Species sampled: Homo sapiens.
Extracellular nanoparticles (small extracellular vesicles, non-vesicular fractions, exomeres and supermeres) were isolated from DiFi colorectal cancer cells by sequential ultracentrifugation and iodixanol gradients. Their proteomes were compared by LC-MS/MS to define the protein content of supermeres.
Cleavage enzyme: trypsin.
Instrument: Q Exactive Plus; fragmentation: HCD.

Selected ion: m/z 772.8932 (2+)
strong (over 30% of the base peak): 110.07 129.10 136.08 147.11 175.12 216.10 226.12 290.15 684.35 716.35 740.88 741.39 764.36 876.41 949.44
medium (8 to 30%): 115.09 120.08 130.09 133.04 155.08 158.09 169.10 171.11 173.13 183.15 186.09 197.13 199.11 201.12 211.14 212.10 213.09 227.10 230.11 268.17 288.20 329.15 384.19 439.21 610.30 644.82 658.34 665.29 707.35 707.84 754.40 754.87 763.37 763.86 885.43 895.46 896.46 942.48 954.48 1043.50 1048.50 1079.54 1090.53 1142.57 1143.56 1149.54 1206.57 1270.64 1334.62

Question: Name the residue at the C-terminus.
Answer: It is arginine (R).

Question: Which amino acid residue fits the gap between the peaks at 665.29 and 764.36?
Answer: The match is valine (V): gap 99.07, residue mass 99.07.

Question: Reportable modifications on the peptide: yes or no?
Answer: Yes, record oxidation on M10.

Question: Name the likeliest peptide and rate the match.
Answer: IPQGTVGQVM[Oxidation]LDDR
Confidence in the match: very high, 99%

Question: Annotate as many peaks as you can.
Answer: y1+ 175.12, y13++ 716.35, y6+ 764.36, y8+ 949.44, y2+ 290.15, y13-CH4SO++ 684.35, a2+ 183.15, y11+ 1206.57, y11-CH4SO+ 1142.57, b2+ 211.14, y12+ 1334.62, y13-H2O++ 707.35, y13-NH3++ 707.84, y1-NH3+ 158.09, y9+ 1048.50, y5+ 665.29, PQGT internal 384.19, y12-CH4SO+ 1270.64

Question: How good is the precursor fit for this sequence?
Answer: The calculated value is m/z 772.8905, and the resulting error is +3.5 ppm.

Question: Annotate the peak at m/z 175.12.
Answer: The ion at m/z 175.12 is y1+, corresponding to the last residue (R), charge 1+.

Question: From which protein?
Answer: Nucleoporin NUP188 (NUP188, Q5SRE5), residues 513 to 526.